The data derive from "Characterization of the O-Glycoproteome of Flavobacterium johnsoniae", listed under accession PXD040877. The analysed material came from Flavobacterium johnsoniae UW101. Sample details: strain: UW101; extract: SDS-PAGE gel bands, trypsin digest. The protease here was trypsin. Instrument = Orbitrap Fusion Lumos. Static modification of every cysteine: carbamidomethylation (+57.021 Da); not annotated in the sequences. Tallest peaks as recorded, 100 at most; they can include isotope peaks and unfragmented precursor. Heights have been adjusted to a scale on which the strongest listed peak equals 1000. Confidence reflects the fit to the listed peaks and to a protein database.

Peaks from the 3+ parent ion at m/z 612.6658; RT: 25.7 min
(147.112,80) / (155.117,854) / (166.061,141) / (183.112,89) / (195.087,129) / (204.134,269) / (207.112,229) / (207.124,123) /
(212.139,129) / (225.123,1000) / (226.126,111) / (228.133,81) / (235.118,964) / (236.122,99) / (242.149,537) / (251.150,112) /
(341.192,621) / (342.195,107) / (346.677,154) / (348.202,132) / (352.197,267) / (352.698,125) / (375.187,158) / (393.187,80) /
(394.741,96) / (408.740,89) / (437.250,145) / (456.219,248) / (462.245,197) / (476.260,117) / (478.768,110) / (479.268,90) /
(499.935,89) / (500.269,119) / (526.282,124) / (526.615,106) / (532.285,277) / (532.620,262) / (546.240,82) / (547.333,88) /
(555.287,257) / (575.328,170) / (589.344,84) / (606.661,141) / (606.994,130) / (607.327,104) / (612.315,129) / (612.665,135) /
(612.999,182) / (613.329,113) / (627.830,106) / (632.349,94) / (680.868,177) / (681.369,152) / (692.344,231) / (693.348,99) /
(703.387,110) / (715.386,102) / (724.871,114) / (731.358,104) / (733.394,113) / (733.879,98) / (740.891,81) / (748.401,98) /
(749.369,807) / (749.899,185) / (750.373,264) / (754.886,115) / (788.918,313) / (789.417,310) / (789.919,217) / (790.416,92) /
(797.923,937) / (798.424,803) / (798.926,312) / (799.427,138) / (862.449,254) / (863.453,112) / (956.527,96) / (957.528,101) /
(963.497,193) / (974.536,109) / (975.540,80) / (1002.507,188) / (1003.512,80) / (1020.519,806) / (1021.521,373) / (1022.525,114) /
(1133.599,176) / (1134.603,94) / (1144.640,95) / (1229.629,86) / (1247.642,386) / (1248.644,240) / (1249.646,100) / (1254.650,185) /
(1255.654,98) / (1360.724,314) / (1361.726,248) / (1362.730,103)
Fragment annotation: 147.11 (y1+ +K), 589.34 (y5+), 228.13 (b2+ +NL), 532.29 (b10++), 1247.64 (b12+ +SP), 1360.72 (b13+ +I), 680.87 (b13++), 788.92 (b15++ +DT), 974.54 (y9-NH3+), 437.25 (b5-H2O+), 1229.63 (b12-H2O+), 606.66 (prec-H2O+++), 612.67 (prec+++), 606.99 (prec-H2O+++ isotope), 607.33 (prec-H2O+++ 2nd isotope), 613.00 (prec+++ isotope), 613.33 (prec+++ 2nd isotope), 681.37 (b13++ isotope), 789.42 (b15++ isotope), 789.92 (b15++ 2nd isotope), 790.42 (b15++ 3rd isotope), 975.54 (y9-NH3+ isotope), 1248.64 (b12+ isotope), 1249.65 (b12+ 2nd isotope), 1361.73 (b13+ isotope), 1362.73 (b13+ 2nd isotope)
Call: NLGGIKFDFASPIDTLK [moderate, 75%]